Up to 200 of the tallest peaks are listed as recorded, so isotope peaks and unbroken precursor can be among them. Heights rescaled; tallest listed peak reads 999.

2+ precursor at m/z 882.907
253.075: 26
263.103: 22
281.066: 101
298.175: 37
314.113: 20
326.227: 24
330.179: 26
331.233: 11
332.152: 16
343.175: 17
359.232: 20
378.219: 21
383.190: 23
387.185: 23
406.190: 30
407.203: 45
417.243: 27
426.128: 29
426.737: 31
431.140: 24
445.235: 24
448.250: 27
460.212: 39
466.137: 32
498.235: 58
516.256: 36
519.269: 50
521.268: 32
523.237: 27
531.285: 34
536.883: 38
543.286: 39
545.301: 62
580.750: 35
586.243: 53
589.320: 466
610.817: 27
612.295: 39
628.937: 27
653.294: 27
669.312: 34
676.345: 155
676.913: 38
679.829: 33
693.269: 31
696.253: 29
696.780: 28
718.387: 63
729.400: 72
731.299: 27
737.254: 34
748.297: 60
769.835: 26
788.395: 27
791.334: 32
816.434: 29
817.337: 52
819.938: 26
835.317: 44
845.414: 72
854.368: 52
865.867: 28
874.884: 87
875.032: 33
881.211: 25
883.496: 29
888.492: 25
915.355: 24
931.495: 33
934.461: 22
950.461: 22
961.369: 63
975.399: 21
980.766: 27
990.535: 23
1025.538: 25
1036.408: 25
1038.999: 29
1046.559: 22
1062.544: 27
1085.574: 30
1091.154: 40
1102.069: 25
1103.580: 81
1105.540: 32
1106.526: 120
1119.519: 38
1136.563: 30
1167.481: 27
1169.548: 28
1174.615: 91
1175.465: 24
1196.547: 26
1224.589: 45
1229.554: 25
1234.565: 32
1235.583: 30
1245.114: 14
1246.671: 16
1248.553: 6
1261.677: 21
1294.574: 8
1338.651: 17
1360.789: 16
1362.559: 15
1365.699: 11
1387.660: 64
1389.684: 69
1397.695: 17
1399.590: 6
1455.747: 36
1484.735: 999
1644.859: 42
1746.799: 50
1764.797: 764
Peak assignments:
| m/z | ion |
|---|---|
| 359.232 | y3 |
| 519.269 | y4 |
| 729.400 | y6 |
| 816.434 | y7 |
| 1387.660 | y12 |
| 1484.735 | y13 |
| 281.066 | b2 |
| 748.297 | b6 |
| 835.317 | b7 |
| 1036.408 | b9 |
| 580.750 | y10-NH3^2 |
| 253.075 | a2 |
| 1764.797 | precursor |
| 298.175 | SPI internal |
Proposed sequence: C(+39.99)HPPLC(+57.02)SNSPIC(+57.02)IAR 50%
Measured neutral mass: 1763.799 Da

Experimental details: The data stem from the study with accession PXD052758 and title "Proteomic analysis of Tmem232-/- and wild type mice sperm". Organism: Mus musculus. The sample: material: sperm from caudal epididymis; time: 8 weeks old; multiplexed genotypes: Tmem232 knockout and wild type. The proteins underwent trypsin digestion. The measurements were made on timsTOF Pro. These are deconvoluted peaks, so an ion of higher charge, the precursor included, can appear at its 1+ m/z.